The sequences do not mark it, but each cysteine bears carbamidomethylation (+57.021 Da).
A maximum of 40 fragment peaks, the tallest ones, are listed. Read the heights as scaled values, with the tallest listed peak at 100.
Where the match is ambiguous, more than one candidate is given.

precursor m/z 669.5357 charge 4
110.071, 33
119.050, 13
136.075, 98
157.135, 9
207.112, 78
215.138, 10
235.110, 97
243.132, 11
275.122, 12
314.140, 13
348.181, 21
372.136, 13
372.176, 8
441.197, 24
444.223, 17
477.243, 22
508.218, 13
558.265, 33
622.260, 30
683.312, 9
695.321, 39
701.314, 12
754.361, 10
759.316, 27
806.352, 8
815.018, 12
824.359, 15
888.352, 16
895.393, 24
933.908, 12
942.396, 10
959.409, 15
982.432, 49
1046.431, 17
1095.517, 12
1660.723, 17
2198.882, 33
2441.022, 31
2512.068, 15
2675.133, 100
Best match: YALEPHHS[+79.9663]PSTSELSAEHNGM[+15.9949]ER
Posterior probability: 0.80
Other possibilities: YALEPHHSPSTS[+79.9663]ELSAEHNGM[+15.9949]ER (0.05); YALEPHHSPS[+79.9663]TSELSAEHNGM[+15.9949]ER (0.05)
These differ only in where the modification sits.
Peak identities under the best match:
110.071,imm H
136.075,imm Y
207.112,a2
215.138,internal LE-28
235.110,b2
243.132,internal LE
275.122,internal HH
372.176,internal PHH
444.223,y4-64
477.243,b4
508.218,y4
558.265,y5-64
622.260,y5
695.321,y6-64
759.316,y6
806.352,b14-18^2
824.359,y7-64
888.352,y7
933.908,y17-98^2
959.409,y8
982.432,y9-64
1046.431,y9
1095.517,y10-64
1660.723,y15
2198.882,y19
2441.022,y21
2512.068,y22
2675.133,precursor

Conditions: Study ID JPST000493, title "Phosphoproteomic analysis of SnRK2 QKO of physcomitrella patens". Experimental condition: organism: Physcomitrella patens. Peptides were produced with trypsin as the protease. Analysis was carried out on TripleTOF 5600.